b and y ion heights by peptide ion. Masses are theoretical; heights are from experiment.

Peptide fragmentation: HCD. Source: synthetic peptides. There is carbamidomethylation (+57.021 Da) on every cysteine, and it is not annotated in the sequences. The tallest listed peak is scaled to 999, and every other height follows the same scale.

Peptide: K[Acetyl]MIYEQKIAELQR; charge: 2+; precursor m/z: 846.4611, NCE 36
175.119: 240 = y1
302.153: 999 = b2
303.178: 40 = y2
415.237: 470 = b3
416.262: 240 = y3
545.304: 150 = y4
616.341: 480 = y5
729.425: 509 = y6
857.520: 390 = y7
985.579: 519 = y8
1114.621: 529 = y9
1277.685: 949 = y10
1390.769: 360 = y11

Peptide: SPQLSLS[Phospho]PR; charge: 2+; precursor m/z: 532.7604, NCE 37
175.119: 290 = y1
185.092: 220 = b2
272.172: 999 = y2
313.151: 170 = b3
426.235: 80 = b4
439.170: 70 = y3
489.244: 30 = y8(2+)
513.267: 20 = b5
639.286: 140 = y5
752.370: 110 = y6

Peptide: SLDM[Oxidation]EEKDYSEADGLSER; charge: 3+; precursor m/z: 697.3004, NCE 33
175.119: 210 = y1
201.123: 280 = b2
304.162: 40 = y2
316.150: 150 = b3
391.194: 430 = y3
482.700: 30 = b8(2+)
504.278: 100 = y4
561.299: 999 = y5
564.232: 20 = b9(2+)
592.228: 40 = b5
672.269: 30 = b11(2+)
676.326: 769 = y6
685.315: 50 = y12(2+)
721.271: 30 = b6
747.363: 719 = y7
814.358: 30 = y14(2+)
876.406: 270 = y8
945.389: 200 = y16(2+)
963.438: 320 = y9
964.393: 270 = b8
1126.501: 120 = y10
1127.456: 90 = b9
1214.488: 40 = b10
1241.528: 130 = y11

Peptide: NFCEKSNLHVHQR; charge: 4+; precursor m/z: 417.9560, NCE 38
175.119: 460 = y1
220.622: 160 = y3(2+)
270.156: 60 = y4(2+)
303.178: 310 = y2
338.686: 350 = y5(2+)
395.228: 90 = y6(2+)
440.236: 999 = y3
469.902: 70 = y11(3+)
495.765: 370 = y8(2+)
539.305: 739 = y4
559.812: 100 = y9(2+)
676.364: 390 = y5
789.448: 70 = y6
903.491: 90 = y7
990.523: 90 = y8